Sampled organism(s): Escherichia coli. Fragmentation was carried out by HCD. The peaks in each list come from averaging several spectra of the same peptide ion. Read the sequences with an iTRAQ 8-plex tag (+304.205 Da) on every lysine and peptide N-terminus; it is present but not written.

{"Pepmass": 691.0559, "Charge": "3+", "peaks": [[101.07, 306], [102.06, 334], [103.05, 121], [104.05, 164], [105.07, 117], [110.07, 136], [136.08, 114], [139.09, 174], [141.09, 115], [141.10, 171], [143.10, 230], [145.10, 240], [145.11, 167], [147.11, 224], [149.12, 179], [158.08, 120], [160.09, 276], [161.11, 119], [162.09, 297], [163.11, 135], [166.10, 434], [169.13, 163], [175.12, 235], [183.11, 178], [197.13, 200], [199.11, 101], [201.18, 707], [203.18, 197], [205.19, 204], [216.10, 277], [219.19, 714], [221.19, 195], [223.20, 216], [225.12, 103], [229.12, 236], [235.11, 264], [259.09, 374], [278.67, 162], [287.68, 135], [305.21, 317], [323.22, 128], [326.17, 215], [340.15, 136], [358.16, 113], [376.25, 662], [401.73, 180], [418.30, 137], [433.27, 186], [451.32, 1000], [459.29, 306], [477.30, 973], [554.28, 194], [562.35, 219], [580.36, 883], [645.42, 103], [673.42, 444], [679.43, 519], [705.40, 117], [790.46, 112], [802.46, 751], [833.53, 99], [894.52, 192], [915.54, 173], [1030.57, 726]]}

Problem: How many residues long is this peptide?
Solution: It contains 13 residues.

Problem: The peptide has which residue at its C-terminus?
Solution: K, that is, lysine.

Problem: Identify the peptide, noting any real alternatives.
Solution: ATPVELDFSQVEK
How sure: near certain, 99%

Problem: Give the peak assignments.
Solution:
101.07,immonium Q
102.06,immonium E
305.21,whole tag
326.17,int PVE
340.15,int ELD-H2O
358.16,int ELD
376.25,b1
451.32,y1
459.29,b2-H2O
477.30,b2
554.28,int PVELD
562.35,y2-H2O
580.36,y2
645.42,a4
673.42,b4
679.43,y3
790.46,y4-NH3
802.46,b5
894.52,y5
915.54,b6
1030.57,b7

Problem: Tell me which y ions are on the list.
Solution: y1, y2, y3 and y5.

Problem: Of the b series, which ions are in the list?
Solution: b1, b2, b4, b5, b6 and b7.

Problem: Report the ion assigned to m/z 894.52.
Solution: Peak m/z 894.52 -> y5: the last 5 residues (SQVEK), charge 1+.

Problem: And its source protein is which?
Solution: Transcription termination/antitermination protein NusG (nusG, P0AFG0), residues 168 to 180.